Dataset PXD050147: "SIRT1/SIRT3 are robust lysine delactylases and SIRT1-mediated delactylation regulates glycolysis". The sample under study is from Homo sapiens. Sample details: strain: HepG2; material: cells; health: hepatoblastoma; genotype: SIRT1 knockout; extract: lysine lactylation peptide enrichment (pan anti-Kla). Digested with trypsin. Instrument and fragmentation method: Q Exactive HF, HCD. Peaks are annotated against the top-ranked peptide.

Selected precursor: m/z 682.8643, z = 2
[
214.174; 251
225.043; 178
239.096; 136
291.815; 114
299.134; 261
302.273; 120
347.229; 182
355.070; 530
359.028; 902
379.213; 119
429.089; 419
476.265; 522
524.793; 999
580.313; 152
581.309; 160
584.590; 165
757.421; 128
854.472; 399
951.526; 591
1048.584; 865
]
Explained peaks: {"b(3)-18": 299.134, "y(2)": 347.229, "y(6)^2": 379.213, "y(8)^2": 476.265, "y(9)^2": 524.793, "y(10)-17^2": 580.313, "y(6)": 757.421, "y(7)": 854.472, "y(8)": 951.526, "y(9)": 1048.584}
Proposed peptide: STQPPPHSSVK(+72.02)K
How sure: very weak, 35%
Could also be: STQPPPHSSVKK(+72.02) [very weak, 5%]; anything else [weak, 60%]
Neutral mass: 1363.714 Da